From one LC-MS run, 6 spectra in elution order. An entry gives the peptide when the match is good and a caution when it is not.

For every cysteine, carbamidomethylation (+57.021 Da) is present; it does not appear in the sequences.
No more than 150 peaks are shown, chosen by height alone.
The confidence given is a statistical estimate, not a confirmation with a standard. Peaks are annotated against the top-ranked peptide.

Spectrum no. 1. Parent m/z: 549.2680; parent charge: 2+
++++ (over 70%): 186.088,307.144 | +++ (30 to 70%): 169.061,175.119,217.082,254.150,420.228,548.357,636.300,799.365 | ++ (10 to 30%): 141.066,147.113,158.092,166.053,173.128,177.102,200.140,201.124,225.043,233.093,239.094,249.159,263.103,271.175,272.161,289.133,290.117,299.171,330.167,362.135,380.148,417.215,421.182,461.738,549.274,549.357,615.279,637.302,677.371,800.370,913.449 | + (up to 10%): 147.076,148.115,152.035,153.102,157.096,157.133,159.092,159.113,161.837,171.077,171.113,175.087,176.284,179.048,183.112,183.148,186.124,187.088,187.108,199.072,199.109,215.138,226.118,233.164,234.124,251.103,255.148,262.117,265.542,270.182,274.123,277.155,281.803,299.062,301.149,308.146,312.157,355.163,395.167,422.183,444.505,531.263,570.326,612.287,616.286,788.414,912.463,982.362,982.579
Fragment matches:
- b2, 186.088
- y2, 307.144
- y5, 636.300
- b2-NH3, 169.061
- y3, 420.228
- y6, 799.365
- int. SEL, 330.167
- y5 iso1, 637.302
- y1, 147.113
- int. YSE-H2O, 362.135
- y2-H2O, 289.133
- a2, 158.092
- y6 iso1, 800.370
- int. YSE, 380.148
- a3, 271.175
- y2-NH3, 290.117
- b3, 299.171
- int. SEL-H2O, 312.157
- y2 iso1, 308.146
- y4-H2O, 531.263
- y1 iso1, 148.115
Candidate: ANLYSELCK
Reliability: 0.99
Other possibilities: none in contention
Modifications: only the fixed ones; Elemental formula: C47H76N12O16S; Theoretical neutral mass: 1096.5223 Da; Organism: Madurella mycetomatis; Cleavage: one end was not made by the enzyme

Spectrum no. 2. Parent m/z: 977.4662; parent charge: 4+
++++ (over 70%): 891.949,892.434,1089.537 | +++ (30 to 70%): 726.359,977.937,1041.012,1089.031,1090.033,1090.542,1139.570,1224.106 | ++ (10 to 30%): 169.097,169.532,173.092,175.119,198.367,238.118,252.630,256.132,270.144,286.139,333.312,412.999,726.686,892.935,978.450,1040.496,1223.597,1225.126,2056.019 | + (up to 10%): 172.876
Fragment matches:
- y19++ iso1, 1089.537
- y15++, 891.949
- y19++ iso2, 1090.033
- y19++, 1089.031
- y22++ iso1, 1224.106
- y19++ iso3, 1090.542
- y19+++, 726.359
- y20++, 1139.570
- y22++, 1223.597
- y18++, 1040.496
- int. ATP, 270.144
- a2, 173.092
- y1, 175.119
- int. TPS, 286.139
Candidate: AEGSSQATPSTSTPSAPATPPAEPPSEHTDREVAEFLR isolated at M+1
Reliability: 0.60
Other possibilities: none in contention

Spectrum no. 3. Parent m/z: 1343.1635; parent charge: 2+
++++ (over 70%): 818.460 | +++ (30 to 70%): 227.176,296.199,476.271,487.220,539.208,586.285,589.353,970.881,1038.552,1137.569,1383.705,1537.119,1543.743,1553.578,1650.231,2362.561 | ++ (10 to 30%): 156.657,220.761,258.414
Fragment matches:
- y7, 818.460
- y4, 476.271
- y13, 1543.743
- y10, 1137.569
- b3-H2O, 296.199
- y5, 589.353
- b2, 227.176
Candidate: LLSVGTNDVSGVNYEFGDTQLDLTK
Reliability: 0.90
Other possibilities: none in contention
Modifications: none; Elemental formula: C117H185N29O43; Theoretical neutral mass: 2684.3181 Da; Organism: Madurella mycetomatis; Cleavage: one end was not made by the enzyme

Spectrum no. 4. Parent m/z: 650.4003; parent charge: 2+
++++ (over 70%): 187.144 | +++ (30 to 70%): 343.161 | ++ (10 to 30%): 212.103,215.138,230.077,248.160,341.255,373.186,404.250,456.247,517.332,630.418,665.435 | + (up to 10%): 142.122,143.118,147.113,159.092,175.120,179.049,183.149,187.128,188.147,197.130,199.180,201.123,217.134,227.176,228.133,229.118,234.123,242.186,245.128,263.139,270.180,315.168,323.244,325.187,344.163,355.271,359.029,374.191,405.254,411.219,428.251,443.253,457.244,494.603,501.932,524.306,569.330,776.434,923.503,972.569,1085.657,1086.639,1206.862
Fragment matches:
- a2, 187.144
- int. IN[Deamidated]N, 343.161
- y4, 404.250
- b2, 215.138
- int. IIN[Deamidated]N, 456.247
- y5, 517.332
- y2, 248.160
- y6, 630.418
- int. N[Deamidated]N, 230.077
- int. IN[Deamidated], 229.118
- y9, 972.569
- int. NL, 228.133
- int. II-CO, 199.180
- y10, 1085.657
- a2 iso1, 188.147
- int. II, 227.176
- b2-H2O, 197.130
- int. IGV, 270.180
- y1, 147.113
- int. VT, 201.123
- int. IN[Deamidated]N iso1, 344.163
- y4 iso1, 405.254
- b4, 443.253
Candidate: TIIN[Deamidated]NLIIGVTK
Reliability: 0.85
Other possibilities: TIINN[Deamidated]LIIGVTK 0.10
Modifications: deamidation on N4; Elemental formula: C59H106N14O18; Theoretical neutral mass: 1298.7810 Da; Organism: Madurella mycetomatis

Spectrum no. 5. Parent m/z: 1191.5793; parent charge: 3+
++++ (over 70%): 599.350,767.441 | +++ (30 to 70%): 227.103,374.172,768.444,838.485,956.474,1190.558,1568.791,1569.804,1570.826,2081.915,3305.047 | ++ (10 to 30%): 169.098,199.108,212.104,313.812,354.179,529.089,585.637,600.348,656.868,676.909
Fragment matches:
- y8, 767.441
- y6, 599.350
- y15, 1568.791
- int. PE, 227.103
- y8 iso1, 768.444
- int. PEF, 374.172
- y9, 838.485
- y15 iso1, 1569.804
- b9, 956.474
- y6 iso1, 600.348
- int. PAGQ, 354.179
- int. PE-CO, 199.108
- int. AP, 169.098
Candidate: ELGLQTEGQLPSFMQDEVPEFIDEAPAPAGQVK isolated at M+2
Reliability: 0.35
Other possibilities: ELGLQTEGQLPSFMQ[Deamidated]DEVPEFIDEAPAPAGQVK isolated at M+1 0.20

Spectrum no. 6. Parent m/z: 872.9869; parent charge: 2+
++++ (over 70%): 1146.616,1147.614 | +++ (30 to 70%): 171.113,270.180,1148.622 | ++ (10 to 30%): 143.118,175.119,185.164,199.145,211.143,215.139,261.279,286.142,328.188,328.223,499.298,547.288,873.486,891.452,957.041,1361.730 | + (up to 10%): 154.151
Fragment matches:
- y10 iso1, 1147.614
- y10, 1146.616
- y10 iso2, 1148.622
- b2, 171.113
- b3, 270.180
- y1, 175.119
- int. VLD, 328.188
- a2, 143.118
- y5, 547.288
- int. GLD, 286.142
- int. PL, 211.143
- int. VV, 199.145
Candidate: AVVLDVPLLFESGLDR isolated at M+2
Reliability: 0.80
Other possibilities: none in contention

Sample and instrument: The sample analysed here came from Madurella mycetomatis. Madurella mycetomatis grain formation was studied in a Galleria mellonella larval infection model by transcriptomics. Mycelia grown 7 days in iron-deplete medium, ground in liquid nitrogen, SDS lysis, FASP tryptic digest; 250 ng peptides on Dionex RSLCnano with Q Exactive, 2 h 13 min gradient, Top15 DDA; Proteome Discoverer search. The sample: strain: MM55; material: mycelia; treatment: iron limitation; time: 7 days; medium: iron-deplete yeast nitrogen base with glucose and glutamine, pH 6.5; extract: SDS lysate, FASP tryptic digest. Proteins were subjected to digestion with trypsin. Spectra were acquired by HCD fragmentation; the instrument was Q Exactive.